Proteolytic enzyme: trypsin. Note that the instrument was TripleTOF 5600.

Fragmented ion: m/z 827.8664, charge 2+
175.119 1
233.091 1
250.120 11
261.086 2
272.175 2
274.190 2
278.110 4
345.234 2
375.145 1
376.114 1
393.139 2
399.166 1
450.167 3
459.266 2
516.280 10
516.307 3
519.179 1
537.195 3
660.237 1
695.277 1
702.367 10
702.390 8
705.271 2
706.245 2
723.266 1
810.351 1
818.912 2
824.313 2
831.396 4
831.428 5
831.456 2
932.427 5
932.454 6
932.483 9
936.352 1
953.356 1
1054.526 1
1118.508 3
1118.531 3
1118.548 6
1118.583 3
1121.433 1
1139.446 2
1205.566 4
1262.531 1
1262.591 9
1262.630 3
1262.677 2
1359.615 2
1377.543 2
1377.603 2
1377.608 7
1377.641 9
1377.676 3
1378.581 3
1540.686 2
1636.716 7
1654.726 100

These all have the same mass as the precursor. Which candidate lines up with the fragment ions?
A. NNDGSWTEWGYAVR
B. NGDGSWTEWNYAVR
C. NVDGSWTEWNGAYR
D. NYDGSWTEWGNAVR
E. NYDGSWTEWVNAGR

D, which is NYDGSWTEWGNAVR.

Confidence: 99%
Interpreted peaks: [(175.119, "y1"), (250.120, "a2"), (261.086, "b2-NH3"), (274.190, "y2"), (278.110, "b2"), (376.114, "b3-NH3"), (393.139, "b3"), (450.167, "b4"), (459.266, "y4"), (516.280, "y5"), (519.179, "b5-H2O"), (537.195, "b5"), (695.277, "a6"), (702.367, "y6"), (705.271, "b6-H2O"), (706.245, "b6-NH3"), (723.266, "b6"), (824.313, "b7"), (831.396, "y7"), (932.454, "y8"), (936.352, "b8-NH3"), (953.356, "b8"), (1118.531, "y9"), (1121.433, "b9-H2O"), (1139.446, "b9"), (1205.566, "y10"), (1262.591, "y11"), (1359.615, "y12-H2O"), (1377.608, "y12"), (1540.686, "y13"), (1654.726, "precursor")]